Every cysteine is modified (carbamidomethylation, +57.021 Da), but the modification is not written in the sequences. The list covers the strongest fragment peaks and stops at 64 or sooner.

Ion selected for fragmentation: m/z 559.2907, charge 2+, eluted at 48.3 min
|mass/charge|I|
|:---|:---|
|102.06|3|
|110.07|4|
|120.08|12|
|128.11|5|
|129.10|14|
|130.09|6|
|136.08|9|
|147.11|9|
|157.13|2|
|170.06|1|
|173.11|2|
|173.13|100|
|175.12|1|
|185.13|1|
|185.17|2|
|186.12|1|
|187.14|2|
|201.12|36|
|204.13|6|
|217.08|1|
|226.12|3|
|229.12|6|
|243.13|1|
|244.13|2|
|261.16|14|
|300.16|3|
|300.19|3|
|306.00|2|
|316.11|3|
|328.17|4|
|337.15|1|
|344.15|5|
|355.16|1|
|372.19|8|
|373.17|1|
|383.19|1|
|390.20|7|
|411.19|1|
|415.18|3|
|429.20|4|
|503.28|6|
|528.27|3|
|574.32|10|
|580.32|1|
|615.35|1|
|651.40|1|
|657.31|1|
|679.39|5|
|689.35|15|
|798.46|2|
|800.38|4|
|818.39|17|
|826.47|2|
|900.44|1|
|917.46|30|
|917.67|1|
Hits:
- SIVEDALENK 99%
Molecular formula: C47H80N12O19; Matched intensity: 80%; Cleavages seen: 8 of 9; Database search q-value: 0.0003; Source protein: CRISPR-associated ATP-dependent helicase (CD630_24510, Q182D7); Residues: 517-526; Order not fixed by the main ion series: S1-I2
Assignments:
- y(1), 147.11
- y(2), 261.16
- y(3), 390.20
- y(4), 503.28
- y(5), 574.32
- y(6), 689.35
- y(7), 818.39
- y(8), 917.46
- b(2), 201.12
- b(3), 300.19
- y(1)-H2O, 129.10
- y(1)-NH3, 130.09
- y(2)-NH3, 244.13
- y(3)-H2O, 372.19
- y(3)-NH3, 373.17
- y(7)-H2O, 800.38
- a(2), 173.13
- int AL-CO, 157.13
- int AL, 185.13
- int VE, 229.12
- int LE, 243.13
- int DAL, 300.16
- int EDA, 316.11
- int VED, 344.15
- int VEDA, 415.18
- int EDAL, 429.20
- immonium E, 102.06

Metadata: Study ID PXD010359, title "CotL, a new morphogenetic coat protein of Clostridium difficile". The specimen is from Clostridioides difficile 630. Recorded for this sample: strain: 630; material: spores; extract: total spore proteins, urea 8 M. Peptides were generated by digestion with trypsin. The instrument was Q Exactive HF, and the fragmentation method was HCD.